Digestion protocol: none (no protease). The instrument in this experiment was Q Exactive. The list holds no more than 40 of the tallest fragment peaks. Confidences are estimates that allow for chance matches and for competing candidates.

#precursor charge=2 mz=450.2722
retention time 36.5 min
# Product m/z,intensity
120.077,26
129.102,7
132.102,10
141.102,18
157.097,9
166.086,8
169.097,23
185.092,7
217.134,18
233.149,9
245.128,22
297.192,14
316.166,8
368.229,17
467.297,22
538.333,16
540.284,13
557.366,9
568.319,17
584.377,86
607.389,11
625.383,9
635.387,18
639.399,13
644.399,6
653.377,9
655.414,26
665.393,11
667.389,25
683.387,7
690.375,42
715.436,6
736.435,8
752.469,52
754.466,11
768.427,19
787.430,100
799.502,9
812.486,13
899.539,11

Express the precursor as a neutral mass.
Mass (neutral) 898.530 Da, computed as (m/z − 1.00728) × 2.

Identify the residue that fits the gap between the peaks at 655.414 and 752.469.
Difference 97.055, in line with proline (P) (residue mass 97.053).

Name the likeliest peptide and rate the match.
1) FPAPAKAVV: 0.99

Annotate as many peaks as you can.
[(217.134, "a2+"), (245.128, "b2+"), (297.192, "int. PAK"), (316.166, "b3+"), (368.229, "int. APAK"), (467.297, "int. PAKAV"), (584.377, "y6+"), (655.414, "y7+"), (683.387, "b7+"), (752.469, "y8+"), (899.539, "precursor+")]
Likely interfering peptide: SPASPKISL [z=2] - y1+ 132.102, b2+ 185.092, y5+ 557.366, y6+ 644.399, y7+ 715.436, b8+ 768.427, y8+ 812.486